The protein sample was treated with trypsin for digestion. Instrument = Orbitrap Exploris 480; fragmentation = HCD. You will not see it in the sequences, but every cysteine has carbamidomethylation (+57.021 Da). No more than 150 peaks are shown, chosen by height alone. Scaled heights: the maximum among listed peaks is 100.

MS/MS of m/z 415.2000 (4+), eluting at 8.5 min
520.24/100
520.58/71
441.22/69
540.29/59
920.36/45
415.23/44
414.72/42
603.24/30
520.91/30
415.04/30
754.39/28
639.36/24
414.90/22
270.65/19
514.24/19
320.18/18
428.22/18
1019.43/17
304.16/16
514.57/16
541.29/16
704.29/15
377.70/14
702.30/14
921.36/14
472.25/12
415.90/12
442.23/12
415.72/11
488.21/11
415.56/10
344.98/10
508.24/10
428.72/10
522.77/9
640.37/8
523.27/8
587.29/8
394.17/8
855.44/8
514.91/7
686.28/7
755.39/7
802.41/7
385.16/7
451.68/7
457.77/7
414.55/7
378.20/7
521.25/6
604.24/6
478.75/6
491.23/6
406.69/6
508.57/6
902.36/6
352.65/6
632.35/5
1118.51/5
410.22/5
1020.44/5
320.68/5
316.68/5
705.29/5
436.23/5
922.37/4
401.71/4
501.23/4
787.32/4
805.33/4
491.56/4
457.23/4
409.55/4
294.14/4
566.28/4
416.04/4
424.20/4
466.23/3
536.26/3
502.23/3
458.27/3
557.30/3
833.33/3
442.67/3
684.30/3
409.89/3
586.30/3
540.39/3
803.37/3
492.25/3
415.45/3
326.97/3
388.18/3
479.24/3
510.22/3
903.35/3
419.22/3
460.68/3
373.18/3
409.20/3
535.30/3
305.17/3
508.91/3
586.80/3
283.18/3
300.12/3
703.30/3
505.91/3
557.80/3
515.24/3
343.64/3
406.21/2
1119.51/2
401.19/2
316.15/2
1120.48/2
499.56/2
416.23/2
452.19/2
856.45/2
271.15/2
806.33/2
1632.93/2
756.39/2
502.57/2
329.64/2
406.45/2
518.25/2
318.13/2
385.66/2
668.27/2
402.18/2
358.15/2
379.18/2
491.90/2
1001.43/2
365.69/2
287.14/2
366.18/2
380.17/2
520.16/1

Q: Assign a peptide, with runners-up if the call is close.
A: VSREDDTTDVVHER (confidence 99%)

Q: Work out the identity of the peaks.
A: 304.16 y2 | 441.22 y3 | 540.29 y4 | 270.65 y4^2+ | 639.36 y5 | 320.18 y5^2+ | 754.39 y6 | 377.70 y6^2+ | 855.44 y7 | 428.22 y7^2+ | 478.75 y8^2+ | 536.26 y9^2+ | 491.23 y12^3+ | 520.24 y13^3+ | 472.25 b4 | 587.29 b5 | 294.14 b5^2+ | 702.30 b6 | 402.18 b7^2+ | 1019.43 b9 | 510.22 b9^2+ | 1118.51 b10 | 287.14 y2-NH3 | 424.20 y3-NH3 | 419.22 y7-H2O^2+ | 684.30 b6-H2O | 1001.43 b9-H2O | 300.12 internal DTT-H2O | 316.15 internal TDV | 318.13 internal DTT | 366.18 internal VHE | 373.18 internal SRE | 488.21 internal SRED | 305.17 y2 13C | 320.68 y5^2+ 13C | 378.20 y6^2+ 13C | 428.72 y7^2+ 13C | 442.23 y3 13C | 491.56 y12^3+ 13C | 520.58 y13^3+ 13C | 520.91 y13^3+ 13C2 | 541.29 y4 13C | 640.37 y5 13C | 703.30 b6 13C | 755.39 y6 13C | 1020.44 b9 13C | 1119.51 b10 13C

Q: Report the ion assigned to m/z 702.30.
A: Peak at m/z 702.30, assigned b6: the first 6 residues (VSREDD), charge 1+.

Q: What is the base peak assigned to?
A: Assignment for m/z 520.24: y13^3+, i.e. the last 13 residues (SREDDTTDVVHER), charge 3+.